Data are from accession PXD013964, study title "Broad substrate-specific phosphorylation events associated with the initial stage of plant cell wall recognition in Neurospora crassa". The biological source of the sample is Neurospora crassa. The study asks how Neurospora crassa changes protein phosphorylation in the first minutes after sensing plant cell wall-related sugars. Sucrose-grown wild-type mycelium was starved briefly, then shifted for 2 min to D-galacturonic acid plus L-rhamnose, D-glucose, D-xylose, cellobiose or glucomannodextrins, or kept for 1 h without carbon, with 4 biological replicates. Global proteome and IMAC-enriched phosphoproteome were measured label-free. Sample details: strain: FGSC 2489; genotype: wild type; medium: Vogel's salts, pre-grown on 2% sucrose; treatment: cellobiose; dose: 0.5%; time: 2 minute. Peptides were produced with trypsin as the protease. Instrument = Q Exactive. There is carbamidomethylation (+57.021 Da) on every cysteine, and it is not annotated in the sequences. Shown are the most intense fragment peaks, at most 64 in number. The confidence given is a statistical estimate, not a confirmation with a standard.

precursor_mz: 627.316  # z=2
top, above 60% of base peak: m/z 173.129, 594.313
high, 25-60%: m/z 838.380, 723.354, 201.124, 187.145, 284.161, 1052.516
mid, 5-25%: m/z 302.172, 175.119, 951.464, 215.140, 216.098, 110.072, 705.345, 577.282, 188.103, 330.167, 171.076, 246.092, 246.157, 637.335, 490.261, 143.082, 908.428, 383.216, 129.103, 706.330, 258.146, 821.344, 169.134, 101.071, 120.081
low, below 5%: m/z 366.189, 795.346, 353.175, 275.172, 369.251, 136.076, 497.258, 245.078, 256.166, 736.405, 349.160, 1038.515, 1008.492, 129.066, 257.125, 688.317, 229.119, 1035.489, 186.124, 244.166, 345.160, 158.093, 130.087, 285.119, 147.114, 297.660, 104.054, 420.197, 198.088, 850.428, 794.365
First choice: NTSTNVFSQQK
Conf.: probable
Also possible: none in contention
PTMs: none; Calculated mass: 1252.6048 Da; Backbone bonds with an ion: 7 of 10; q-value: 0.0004; Neutral mass: 1252.617 Da; Order taken from the database: N1-T2, S3-T4, S8-Q9
Fragment annotation:
101.071,Q immonium
120.081,F immonium
129.103,y1-H2O
130.087,y1-NH3
147.114,y1
188.103,a2
198.088,b2-H2O
216.098,b2
258.146,y2-NH3
275.172,y2
285.119,b3-H2O
490.261,y4
637.335,y5
736.405,y6
850.428,y7
1038.515,y9
Probably co-isolated: SLTLDEPNHAR [z=2] - y1 175.119, b2 201.124, y2 246.157, b3 302.172, y3 383.216, y4 497.258, y5 594.313, y6 723.354, y7 838.380, y8 951.464, y9 1052.516